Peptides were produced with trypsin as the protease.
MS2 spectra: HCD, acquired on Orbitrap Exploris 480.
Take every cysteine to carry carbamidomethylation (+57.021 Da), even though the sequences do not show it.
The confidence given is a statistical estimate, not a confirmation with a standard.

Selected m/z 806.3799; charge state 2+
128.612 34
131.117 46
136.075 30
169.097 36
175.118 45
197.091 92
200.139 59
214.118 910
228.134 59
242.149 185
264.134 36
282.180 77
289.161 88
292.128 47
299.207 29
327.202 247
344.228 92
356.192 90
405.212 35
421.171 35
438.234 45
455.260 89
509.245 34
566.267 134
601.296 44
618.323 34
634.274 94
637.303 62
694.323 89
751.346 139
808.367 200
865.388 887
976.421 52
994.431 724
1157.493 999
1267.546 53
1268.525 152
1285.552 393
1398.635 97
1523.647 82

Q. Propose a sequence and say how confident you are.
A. VNIQYEGGGGAGGYGGR (confidence 99%)

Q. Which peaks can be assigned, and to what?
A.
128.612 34 ?
131.117 46 ?
136.075 30 Imm-Y
169.097 36 ?
175.118 45 y1
197.091 92 b2-NH3
200.139 59 NI-CO internal
214.118 910 b2
228.134 59 NI internal
242.149 185 IQ internal
264.134 36 QY-CO internal
282.180 77 ?
289.161 88 y3
292.128 47 QY internal
299.207 29 a3
327.202 247 b3
344.228 92 ?
356.192 90 NIQ internal
405.212 35 IQY internal
421.171 35 QYE internal
438.234 45 b4-NH3
455.260 89 b4
509.245 34 y5
566.267 134 y6
601.296 44 b5-NH3
618.323 34 b5
634.274 94 y14-H2O(2+)
637.303 62 y7
694.323 89 y8
751.346 139 y9
808.367 200 y10
865.388 887 y11
976.421 52 y12-H2O
994.431 724 y12
1157.493 999 y13
1267.546 53 y14-H2O
1268.525 152 y14-NH3
1285.552 393 y14
1398.635 97 y15
1523.647 82 ?

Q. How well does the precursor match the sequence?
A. The deviation from the calculated m/z of 806.3791 is +0.9 ppm.